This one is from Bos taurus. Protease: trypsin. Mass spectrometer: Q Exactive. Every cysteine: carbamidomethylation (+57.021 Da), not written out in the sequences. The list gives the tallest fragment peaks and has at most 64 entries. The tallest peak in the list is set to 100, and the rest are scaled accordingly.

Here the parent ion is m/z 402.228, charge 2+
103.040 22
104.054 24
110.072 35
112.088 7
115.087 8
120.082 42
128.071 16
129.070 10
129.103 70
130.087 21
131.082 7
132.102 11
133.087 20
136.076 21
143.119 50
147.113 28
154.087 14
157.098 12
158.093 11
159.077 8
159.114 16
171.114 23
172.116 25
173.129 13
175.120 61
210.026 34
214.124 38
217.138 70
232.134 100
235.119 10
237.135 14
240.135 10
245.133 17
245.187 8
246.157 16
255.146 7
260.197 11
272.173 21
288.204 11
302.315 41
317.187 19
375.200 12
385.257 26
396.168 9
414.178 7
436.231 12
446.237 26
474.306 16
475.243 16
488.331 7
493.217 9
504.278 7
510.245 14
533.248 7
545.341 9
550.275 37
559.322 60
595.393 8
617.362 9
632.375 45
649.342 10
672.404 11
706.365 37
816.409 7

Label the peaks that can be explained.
{"a2": 217.138, "y1": 175.120, "y5": 559.322, "y4": 446.237, "Imm-M": 104.054, "b2": 245.133, "y2": 246.157, "y3": 375.200, "y6": 672.404, "y1-NH3": 158.093, "Imm-R-NH3": 112.088}

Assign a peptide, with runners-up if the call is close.
MLLAEAR 0.99

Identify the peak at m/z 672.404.
Ion y6 is the peak at m/z 672.404: the last 6 residues (LLAEAR), charge 1+.

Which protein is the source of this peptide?
Huntingtin-interacting protein 1 (HIP1, F1MWF0), residues 623 to 629.

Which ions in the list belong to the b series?
b2.

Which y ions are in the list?
y1, y2, y3, y4, y5 and y6.